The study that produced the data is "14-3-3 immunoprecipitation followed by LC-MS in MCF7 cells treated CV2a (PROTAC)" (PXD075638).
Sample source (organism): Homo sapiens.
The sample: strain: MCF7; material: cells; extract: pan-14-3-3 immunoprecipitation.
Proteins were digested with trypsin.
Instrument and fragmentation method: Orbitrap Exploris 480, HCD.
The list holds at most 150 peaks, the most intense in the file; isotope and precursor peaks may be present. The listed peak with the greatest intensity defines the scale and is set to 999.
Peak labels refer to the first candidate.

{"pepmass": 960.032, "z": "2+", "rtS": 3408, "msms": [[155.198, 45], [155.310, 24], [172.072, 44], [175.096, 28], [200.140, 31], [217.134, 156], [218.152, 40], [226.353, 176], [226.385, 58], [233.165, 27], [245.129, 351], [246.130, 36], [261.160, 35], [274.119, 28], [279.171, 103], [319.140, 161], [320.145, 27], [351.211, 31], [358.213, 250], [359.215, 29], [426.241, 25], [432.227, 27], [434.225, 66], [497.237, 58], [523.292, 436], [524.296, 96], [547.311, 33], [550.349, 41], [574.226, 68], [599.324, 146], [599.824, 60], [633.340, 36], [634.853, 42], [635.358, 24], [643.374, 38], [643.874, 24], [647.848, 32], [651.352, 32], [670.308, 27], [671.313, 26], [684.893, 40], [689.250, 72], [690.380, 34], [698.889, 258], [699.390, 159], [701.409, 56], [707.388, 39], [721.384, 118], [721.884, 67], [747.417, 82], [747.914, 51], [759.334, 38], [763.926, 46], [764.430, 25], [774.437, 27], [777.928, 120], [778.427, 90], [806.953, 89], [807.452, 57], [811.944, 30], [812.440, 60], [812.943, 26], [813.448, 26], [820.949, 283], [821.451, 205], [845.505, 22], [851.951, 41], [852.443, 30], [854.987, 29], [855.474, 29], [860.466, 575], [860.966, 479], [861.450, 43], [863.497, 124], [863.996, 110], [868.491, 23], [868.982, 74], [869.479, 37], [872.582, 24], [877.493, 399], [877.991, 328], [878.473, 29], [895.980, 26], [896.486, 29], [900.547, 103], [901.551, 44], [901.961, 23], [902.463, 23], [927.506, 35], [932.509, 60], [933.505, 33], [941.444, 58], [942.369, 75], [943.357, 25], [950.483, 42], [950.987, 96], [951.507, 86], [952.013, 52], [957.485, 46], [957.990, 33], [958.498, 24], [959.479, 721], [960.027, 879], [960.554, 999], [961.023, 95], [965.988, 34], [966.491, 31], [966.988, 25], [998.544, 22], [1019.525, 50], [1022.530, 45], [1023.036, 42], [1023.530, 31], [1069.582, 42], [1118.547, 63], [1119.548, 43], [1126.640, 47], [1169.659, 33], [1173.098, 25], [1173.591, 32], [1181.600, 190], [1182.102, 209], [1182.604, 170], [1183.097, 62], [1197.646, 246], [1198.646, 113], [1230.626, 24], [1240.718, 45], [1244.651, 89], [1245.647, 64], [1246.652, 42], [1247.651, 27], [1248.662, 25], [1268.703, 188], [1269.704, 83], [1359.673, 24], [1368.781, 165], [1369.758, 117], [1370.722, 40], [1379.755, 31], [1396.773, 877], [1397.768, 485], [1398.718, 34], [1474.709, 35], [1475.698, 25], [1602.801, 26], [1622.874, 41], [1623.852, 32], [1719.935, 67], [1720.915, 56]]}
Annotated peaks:
ion	m/z
b2	200.140
internal-PF-28	217.134
internal-PF	245.129
internal-PF 13C	246.130
y2-18	261.160
y2	279.171
internal-PFL	358.213
internal-PFL 13C	359.215
y3	426.241
internal-PEAAQ	497.237
y4	523.292
y4 13C	524.296
b5	550.349
y5	651.352
b14-17^2	690.380
b14^2	698.889
b14^2 13C	699.390
b15^2	747.417
b15^2 13C	747.914
y15^2	811.944
b16-17^2	812.440
b16-17^2 13C	812.943
b16-17^2 13C2	813.448
b16^2	820.949
b16^2 13C	821.451
y16-17^2	851.951
y16^2	860.466
y16^2 13C	860.966
b17-18^2	868.491
b17-17^2	868.982
b17-17^2 13C	869.479
b17^2	877.493
b17^2 13C	877.991
y17^2	895.980
y17^2 13C	896.486
b9	900.547
b9 13C	901.551
p^2	960.027
y9	1019.525
b11	1126.640
a13	1240.718
b13	1268.703
b13 13C	1269.704
a14	1368.781
b14-17	1379.755
b14	1396.773
b14 13C	1397.768
y15	1622.874
y16	1719.935
Candidate sequences:
1. KAPPRPGPVPEAAQPFLF | near certain
Modifications: none
Backbone bonds with an ion: 11 of 17
Source protein: Myosin-14 (MYH14, Q7Z406)
Protein positions: 12-29
Residues the ladder does not order: P4-R5, P6-V9, P10-E11